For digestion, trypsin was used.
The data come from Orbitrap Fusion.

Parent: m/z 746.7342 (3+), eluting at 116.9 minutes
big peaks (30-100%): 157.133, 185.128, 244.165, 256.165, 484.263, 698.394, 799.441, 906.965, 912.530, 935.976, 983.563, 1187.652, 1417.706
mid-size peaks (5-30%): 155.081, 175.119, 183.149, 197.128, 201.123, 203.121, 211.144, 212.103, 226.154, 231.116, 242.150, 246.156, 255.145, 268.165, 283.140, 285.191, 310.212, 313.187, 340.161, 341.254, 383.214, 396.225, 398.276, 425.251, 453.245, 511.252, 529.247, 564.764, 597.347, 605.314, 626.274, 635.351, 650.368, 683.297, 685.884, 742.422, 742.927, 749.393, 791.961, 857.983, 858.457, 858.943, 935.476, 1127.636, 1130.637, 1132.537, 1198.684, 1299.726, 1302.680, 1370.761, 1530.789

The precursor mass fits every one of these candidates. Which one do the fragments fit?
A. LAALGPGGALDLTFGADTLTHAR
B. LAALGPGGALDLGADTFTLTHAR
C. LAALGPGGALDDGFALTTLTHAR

Answer: C

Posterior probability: 99%
Identified fragments:
155.081 int. GP
157.133 a2
175.119 y1
185.128 b2
212.103 int. GPG
242.150 int. ALG
246.156 y2
256.165 b3
268.165 int. LGP
283.140 int. PGGA
313.187 int. AALG
383.214 y3
396.225 int. PGGAL
453.245 int. TLTH
484.263 y4
511.252 int. PGGALD
597.347 y5
698.394 y6
799.441 y7
906.965 y18++
912.530 y8
935.476 y19++
935.976 y19++ isotope
983.563 y9
1130.637 y10
1187.652 y11
1302.680 y12
1417.706 y13
1530.789 y14